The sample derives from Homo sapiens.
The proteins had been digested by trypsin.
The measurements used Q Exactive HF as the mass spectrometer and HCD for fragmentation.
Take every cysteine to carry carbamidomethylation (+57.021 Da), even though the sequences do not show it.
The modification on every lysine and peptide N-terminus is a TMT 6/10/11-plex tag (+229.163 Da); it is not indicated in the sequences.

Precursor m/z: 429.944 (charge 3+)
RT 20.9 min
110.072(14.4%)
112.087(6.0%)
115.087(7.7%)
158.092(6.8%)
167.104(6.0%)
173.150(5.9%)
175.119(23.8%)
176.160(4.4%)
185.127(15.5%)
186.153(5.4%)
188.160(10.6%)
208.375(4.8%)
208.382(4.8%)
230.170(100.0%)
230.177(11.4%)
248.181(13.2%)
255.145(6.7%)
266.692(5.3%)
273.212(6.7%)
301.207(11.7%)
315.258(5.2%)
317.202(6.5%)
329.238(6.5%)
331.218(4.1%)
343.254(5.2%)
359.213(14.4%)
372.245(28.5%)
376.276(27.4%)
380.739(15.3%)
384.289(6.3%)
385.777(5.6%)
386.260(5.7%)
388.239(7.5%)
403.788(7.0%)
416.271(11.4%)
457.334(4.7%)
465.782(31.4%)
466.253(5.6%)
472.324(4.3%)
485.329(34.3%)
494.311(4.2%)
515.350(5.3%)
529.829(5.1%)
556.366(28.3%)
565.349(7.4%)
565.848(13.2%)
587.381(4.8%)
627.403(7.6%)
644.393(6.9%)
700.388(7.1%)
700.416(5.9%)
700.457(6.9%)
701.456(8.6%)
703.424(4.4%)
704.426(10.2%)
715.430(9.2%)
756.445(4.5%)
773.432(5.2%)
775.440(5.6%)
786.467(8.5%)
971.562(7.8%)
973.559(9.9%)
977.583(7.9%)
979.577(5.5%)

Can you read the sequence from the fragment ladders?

The 3+ precursor at m/z 429.944 corresponds to a neutral mass of 1286.810 Da.

b ladder from the N-terminus, baseline proton = 1.007:
b1 301.207: +300.200 = A with the terminal +229.16
b2 372.245: +71.038 = A
b3 485.329: +113.084 = L/I
b4 556.366: +71.037 = A
b5 627.403: +71.037 = A
b6 756.445: +129.042 = E
Difference between MH+ less water and the last b ion: 513.36 = a gap (could be K(+229.16) + R, in either order)

What the steps support is AALAAE<gap 513.36>; they leave the rest open. Any L could be I.

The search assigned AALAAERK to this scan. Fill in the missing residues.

Gap 513.36 -> RK[TMT6plex] (513.359)
Total: 1286.808 Da calculated, 1286.810 Da from the precursor.

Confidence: 99%
Explained peaks: 112.09 [immonium R-NH3]; 230.17 [whole tag]; 266.69 [y2++]; 273.21 [a1]; 301.21 [b1]; 372.25 [b2]; 376.28 [y1]; 457.33 [a3]; 485.33 [b3]; 494.31 [y7++]; 515.35 [y2-NH3]; 556.37 [b4]; 627.40 [b5]; 644.39 [y3-NH3]; 715.43 [y4-NH3]; 756.45 [b6]; 786.47 [y5-NH3]